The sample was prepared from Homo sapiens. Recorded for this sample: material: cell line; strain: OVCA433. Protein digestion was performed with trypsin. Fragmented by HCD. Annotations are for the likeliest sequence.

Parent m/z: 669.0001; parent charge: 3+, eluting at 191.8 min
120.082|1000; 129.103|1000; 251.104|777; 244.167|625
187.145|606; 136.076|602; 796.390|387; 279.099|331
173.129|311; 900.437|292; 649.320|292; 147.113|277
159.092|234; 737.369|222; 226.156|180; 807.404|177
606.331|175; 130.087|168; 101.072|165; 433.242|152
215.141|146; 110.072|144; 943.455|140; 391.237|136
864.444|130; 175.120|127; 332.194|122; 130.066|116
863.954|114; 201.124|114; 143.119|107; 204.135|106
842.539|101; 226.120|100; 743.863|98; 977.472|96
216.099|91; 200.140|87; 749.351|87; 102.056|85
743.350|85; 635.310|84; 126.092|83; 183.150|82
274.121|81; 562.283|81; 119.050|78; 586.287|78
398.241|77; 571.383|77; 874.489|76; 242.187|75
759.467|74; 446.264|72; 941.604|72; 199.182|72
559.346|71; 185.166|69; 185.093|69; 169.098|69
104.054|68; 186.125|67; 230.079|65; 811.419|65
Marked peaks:
147.11,y1
244.17,y2
391.24,y3
606.33,y5
737.37,y6
900.44,y7
743.35,y12 2+
807.40,y13 2+
863.95,y14 2+
279.10,b2
635.31,b5
749.35,b6
977.47,b8
743.86,b12 2+
129.10,y1-H2O
130.09,y1-NH3
226.16,y2-H2O
251.10,a2
216.10,SQ internal
230.08,DN internal
242.19,LK internal
101.07,imm Q
104.05,imm M
120.08,imm F
136.08,imm Y
Suggested sequence: DYLKDNLDKYMSQFPK
Match probability: 99%
Formula: C91H137N21O28S